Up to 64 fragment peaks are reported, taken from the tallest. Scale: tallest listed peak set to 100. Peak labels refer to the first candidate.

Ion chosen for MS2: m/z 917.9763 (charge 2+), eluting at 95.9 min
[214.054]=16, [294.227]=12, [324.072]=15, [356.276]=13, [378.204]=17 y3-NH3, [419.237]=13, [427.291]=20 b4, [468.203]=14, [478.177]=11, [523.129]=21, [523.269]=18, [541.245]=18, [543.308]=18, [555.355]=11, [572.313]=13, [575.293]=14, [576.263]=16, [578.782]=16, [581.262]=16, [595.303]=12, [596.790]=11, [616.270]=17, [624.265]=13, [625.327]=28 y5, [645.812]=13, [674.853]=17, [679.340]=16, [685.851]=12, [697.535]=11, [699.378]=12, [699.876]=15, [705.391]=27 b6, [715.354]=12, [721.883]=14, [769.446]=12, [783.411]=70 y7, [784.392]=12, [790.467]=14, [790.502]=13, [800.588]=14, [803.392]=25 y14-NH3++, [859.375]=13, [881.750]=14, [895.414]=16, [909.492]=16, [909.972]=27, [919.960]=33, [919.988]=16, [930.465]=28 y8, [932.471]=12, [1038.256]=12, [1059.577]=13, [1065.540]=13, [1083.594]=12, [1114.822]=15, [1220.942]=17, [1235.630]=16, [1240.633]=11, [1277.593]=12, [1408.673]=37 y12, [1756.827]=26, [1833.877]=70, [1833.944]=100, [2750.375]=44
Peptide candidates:
  LVLTYDSLFGTMVTFK (0.90)
Modifications: none | Elemental formula: C87H135N17O24S | Mass error: -11.2 ppm | Intensity explained: 20% | Backbone bonds with an ion: 5 of 15 | From protein: V-type proton ATPase subunit S1 (ATP6AP1, P40682) | Position in protein: 307-322 | Protein's organism: Bos taurus | Order not shown by the fragments: L1-T4, Y5-D6, S7-L8, G10-T11, M12-K16

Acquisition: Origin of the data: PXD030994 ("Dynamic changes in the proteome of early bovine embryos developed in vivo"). Species sampled: Bos taurus. Sample conditions: strain: Holstein (donor dams); material: pooled embryos; setting: developed in vivo; time: 8-12 cell stage. The sample was digested using trypsin. Recorded on timsTOF Pro.